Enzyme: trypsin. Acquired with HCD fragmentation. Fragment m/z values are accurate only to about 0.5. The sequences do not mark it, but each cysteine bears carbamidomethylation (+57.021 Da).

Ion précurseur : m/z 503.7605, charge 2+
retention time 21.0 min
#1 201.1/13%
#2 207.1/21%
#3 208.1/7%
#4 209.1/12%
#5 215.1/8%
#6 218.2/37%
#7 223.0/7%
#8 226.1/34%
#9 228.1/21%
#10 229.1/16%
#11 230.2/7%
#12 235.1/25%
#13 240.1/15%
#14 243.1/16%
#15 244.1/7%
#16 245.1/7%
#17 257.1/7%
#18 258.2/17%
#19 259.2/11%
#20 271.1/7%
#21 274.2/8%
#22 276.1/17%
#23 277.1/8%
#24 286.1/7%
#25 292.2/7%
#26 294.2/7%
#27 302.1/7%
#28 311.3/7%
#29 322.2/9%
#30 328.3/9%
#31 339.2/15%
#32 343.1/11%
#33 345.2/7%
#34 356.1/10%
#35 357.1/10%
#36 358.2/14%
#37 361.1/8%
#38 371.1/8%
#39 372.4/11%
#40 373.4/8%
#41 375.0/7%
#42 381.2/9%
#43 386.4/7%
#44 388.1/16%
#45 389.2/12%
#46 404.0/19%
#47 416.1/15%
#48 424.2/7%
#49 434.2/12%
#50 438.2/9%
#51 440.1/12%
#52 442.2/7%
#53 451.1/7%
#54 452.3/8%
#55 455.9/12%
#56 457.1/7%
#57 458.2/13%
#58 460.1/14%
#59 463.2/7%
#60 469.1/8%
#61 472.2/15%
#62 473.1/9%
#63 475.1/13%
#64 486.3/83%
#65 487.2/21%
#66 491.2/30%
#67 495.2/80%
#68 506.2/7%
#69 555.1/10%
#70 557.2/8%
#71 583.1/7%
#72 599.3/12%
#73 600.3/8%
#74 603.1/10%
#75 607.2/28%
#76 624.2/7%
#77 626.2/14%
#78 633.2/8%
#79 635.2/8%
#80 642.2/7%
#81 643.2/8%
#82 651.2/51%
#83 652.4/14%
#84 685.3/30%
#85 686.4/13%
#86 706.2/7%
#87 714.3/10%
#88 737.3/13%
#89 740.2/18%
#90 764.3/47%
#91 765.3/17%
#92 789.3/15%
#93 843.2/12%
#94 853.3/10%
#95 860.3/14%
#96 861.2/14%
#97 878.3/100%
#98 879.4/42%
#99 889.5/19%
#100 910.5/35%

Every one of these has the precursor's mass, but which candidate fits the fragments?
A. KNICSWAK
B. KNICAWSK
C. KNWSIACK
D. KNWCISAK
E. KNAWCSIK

The answer is KNICSWAK, option A.

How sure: confident
Interpreted peaks:
215.1 a2
218.2 y2
226.1 b2-NH3
243.1 b2
339.2 b3-NH3
356.1 b3
404.0 y3
491.2 y4
633.2 y5-H2O
651.2 y5
652.4 y5 isotope
764.3 y6
765.3 y6 isotope
789.3 b6
860.3 b7
878.3 y7
879.4 y7 isotope